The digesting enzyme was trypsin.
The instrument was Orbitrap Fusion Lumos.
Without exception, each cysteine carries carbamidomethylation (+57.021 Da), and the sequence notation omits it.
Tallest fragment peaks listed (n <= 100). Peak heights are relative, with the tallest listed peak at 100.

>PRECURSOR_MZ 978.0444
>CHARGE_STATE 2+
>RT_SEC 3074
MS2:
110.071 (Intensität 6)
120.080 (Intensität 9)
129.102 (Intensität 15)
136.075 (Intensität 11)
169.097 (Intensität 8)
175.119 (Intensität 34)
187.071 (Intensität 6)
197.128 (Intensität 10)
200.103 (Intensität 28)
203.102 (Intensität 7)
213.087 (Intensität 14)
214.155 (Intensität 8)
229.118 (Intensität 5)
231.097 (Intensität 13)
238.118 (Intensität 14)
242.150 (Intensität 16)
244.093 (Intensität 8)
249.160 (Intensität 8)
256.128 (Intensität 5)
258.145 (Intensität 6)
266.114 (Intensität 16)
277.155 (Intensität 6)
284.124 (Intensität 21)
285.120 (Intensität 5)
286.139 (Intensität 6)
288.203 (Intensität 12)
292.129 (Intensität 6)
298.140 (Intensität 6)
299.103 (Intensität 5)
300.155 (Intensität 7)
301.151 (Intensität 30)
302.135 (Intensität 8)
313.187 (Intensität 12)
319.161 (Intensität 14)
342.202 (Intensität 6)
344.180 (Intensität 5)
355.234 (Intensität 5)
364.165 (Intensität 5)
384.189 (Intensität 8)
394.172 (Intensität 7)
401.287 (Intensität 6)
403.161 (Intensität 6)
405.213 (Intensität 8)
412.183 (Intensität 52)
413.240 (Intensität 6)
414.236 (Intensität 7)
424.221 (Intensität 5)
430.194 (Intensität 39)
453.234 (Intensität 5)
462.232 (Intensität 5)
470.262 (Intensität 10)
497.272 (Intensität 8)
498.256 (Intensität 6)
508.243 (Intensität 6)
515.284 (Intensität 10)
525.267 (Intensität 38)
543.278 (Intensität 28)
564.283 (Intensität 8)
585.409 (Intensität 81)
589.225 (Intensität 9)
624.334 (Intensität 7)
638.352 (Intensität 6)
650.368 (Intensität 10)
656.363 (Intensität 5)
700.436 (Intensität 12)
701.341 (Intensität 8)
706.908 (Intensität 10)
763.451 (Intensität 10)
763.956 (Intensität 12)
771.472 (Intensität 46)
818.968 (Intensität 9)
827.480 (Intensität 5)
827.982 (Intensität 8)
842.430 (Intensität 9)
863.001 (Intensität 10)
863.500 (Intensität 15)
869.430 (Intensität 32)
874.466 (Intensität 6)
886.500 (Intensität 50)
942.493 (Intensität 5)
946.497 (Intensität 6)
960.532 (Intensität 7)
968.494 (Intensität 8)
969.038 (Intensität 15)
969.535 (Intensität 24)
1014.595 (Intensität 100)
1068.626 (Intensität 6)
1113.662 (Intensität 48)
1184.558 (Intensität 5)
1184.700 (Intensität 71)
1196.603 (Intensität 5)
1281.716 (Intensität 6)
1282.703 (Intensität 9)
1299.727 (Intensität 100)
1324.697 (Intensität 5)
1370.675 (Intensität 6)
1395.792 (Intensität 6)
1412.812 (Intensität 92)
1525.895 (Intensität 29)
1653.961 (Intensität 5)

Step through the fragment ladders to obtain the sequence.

The neutral mass is 1954.074 Da for the 2+ precursor at m/z 978.0444.

Stepping through the y ions from the C-terminus, beginning from water plus a proton (19.018):
y1 175.119: +156.101 = R
y2 288.203: +113.084 = L/I
y3 401.287: +113.084 = L/I
y5 585.409: +184.122 = maybe A + L/I; order not shown
y6 700.436: +115.027 = D
y7 771.472: +71.036 = A
y8 886.500: +115.028 = D
y9 1014.595: +128.095 = K
y10 1113.662: +99.067 = V
y11 1184.700: +71.038 = A
y12 1299.727: +115.027 = D
y13 1412.812: +113.085 = L/I
y14 1525.895: +113.083 = L/I
y15 1653.961: +128.066 = Q
Delta mass, final y ion to intact peptide (MH+): 301.12 = maybe D + W; order not shown

Starting from a proton (1.007), the b series reads from the N-terminus:
b2 231.097: +230.090 = maybe E + T, or M + V; order not shown
b3 302.135: +71.038 = A
b4 430.194: +128.059 = Q
b5 543.278: +113.084 = L/I
b6 656.363: +113.085 = L/I
b(n) 842.430: +186.067 = maybe W, or A + D, or E + G; order not shown
b(n) 1370.675: +528.245 = a gap of unknown composition

Combined: [230.090 Da]AQLLDAVKDAD[184.122 Da]LLR. These steps give only the mass of each gap. Any L could be I.

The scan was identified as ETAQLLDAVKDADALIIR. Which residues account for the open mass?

ET weighs 230.090, for the gap of 230.090.
AL weighs 184.121, for the gap of 184.122.
The peptide's calculated mass is 1954.074 Da.

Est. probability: 0.99
Labelled peaks: 1014.595 [y9] | 1299.727 [y12] | 1412.812 [y13] | 585.409 [y5] | 1184.700 [y11] | 412.183 [b4-H2O] | 886.500 [y8] | 1113.662 [y10] | 771.472 [y7] | 430.194 [b4] | 525.267 [b5-H2O] | 175.119 [y1] | 301.151 [internal TAQ] | 1525.895 [y14] | 200.103 [internal AQ] | 543.278 [b5] | 969.535 [p-NH3^2] | 284.124 [b3-H2O] | 242.150 [internal QL] | 863.500 [y16^2 13C] | 969.038 [p-H2O^2] | 213.087 [b2-H2O] | 231.097 [b2] | 700.436 [y6] | 313.187 [internal AQL] | 288.203 [y2] | 763.956 [y14^2 13C] | 515.284 [a5] | 763.451 [y14^2] | 863.001 [y16^2] | 706.908 [y13^2] | 470.262 [internal QLLD] | 650.368 [y12^2] | 842.430 [b8] | 1282.703 [y12-NH3] | 818.968 [y15-NH3^2] | 827.982 [y15^2 13C] | 214.155 [internal QL-CO] | 302.135 [b3] | 414.236 [internal TAQL] | 203.102 [a2] | 300.155 [internal LDA] | 413.240 [internal LLDA] | 401.287 [y3] | 1370.675 [b13] | 187.071 [internal DA] | 286.139 [internal DAV] | 638.352 [b6-H2O] | 1281.716 [y12-H2O] | 342.202 [internal LLD] | 1395.792 [y13-NH3] | 229.118 [internal LD] | 1653.961 [y15] | 827.480 [y15^2] | 355.234 [internal QLL] | 656.363 [b6]